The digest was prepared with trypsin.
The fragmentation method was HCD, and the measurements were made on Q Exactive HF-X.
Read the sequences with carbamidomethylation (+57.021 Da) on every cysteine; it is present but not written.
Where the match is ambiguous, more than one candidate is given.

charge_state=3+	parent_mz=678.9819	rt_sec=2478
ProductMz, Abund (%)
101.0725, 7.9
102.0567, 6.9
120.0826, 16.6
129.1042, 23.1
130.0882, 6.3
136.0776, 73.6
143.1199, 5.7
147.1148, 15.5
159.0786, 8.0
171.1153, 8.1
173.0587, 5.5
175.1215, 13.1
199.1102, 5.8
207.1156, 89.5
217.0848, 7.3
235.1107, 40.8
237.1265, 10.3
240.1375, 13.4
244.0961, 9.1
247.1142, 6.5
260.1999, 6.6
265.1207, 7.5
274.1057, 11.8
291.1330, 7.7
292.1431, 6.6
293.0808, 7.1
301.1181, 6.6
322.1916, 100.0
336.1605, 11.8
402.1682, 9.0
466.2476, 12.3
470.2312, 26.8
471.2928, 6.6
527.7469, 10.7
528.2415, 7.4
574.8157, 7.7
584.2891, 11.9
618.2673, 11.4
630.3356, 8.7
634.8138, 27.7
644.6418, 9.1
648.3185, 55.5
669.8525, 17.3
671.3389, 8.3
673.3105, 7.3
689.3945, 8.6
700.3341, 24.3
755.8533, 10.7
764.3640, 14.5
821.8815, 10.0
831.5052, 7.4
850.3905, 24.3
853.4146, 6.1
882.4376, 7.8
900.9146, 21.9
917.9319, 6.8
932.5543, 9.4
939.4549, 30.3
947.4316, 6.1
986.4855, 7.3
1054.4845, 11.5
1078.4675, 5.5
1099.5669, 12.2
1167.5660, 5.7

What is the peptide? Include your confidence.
{"AYTGDQMTLDGPHPGGDFR": "confident"}

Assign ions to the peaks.
y2: 322.1916
a2: 207.1156
imm Y: 136.0776
y6: 648.3185
b2: 235.1107
y9: 939.4549
y12 2+: 634.8138
y9 2+: 470.2312
y16 2+: 850.3905
y13 2+: 700.3341
y17 2+: 900.9146
imm F: 120.0826
y14 2+: 764.3640
y1: 175.1215
y11 2+: 584.2891
internal-TGD: 274.1057
b3: 336.1605
y10: 1054.4845
y10 2+: 527.7469
y14-NH3 2+: 755.8533
internal-YT-CO: 237.1265
y15 2+: 821.8815
internal-DQ: 244.0961
internal-TGDQ: 402.1682
internal-TG: 159.0786
imm Q: 101.0725
y8: 882.4376
internal-YT: 265.1207
prec-NH3 3+: 673.3105
internal-GPH: 292.1431
internal-GDQ: 301.1181
y11: 1167.5660
b10-H2O: 1078.4675
internal-GD: 173.0587